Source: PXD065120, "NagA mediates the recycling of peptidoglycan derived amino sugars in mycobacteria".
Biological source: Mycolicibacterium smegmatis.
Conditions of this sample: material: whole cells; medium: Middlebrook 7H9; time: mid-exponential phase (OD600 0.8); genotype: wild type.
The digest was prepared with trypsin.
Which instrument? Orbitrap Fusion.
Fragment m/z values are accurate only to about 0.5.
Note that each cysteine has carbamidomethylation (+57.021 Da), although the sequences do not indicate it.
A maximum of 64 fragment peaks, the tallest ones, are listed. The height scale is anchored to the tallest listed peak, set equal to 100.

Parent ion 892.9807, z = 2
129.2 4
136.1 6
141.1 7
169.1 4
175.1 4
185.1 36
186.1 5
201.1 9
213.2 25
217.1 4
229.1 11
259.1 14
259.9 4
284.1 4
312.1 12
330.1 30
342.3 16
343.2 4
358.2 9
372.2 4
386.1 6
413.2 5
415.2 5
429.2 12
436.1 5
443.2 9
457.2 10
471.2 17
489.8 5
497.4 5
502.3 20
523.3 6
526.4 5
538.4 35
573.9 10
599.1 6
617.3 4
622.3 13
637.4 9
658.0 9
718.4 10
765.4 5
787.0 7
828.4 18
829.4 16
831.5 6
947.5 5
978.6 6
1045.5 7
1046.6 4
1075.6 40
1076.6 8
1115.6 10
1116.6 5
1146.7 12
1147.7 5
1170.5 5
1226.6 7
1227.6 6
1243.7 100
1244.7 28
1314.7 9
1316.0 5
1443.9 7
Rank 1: LVEEAPAPFLTDAQRK (near certain)
Modifications: none
Calculated monoisotopic mass: 1783.9468 Da
Error: -0.0 ppm
Intensity explained: 62%
Bond coverage: 11 of 15
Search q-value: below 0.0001
Protein match: Biotin-dependent acyl-coenzyme A carboxylase alpha3 subunit (accA3, I7G6G9)
Order taken from the database: L1-V2, A13-K16
Peak assignments:
- y1-H2O, 129.2
- a2, 185.1
- b2, 213.2
- b3, 342.3
- a4, 443.2
- b4, 471.2
- y8^2, 489.8
- y4, 502.3
- y9^2, 538.4
- y10^2, 573.9
- y5, 617.3
- y11^2 or b6-NH3, 622.3
- y12^2, 658.0
- y6, 718.4
- y14^2, 787.0
- y7, 831.5
- y8, 978.6
- y9, 1075.6
- y9 iso1, 1076.6
- y10, 1146.7
- y10 iso1, 1147.7
- y11-NH3, 1226.6
- y11-NH3 iso1, 1227.6
- y11, 1243.7
- y11 iso1, 1244.7
- y12, 1314.7
- y13, 1443.9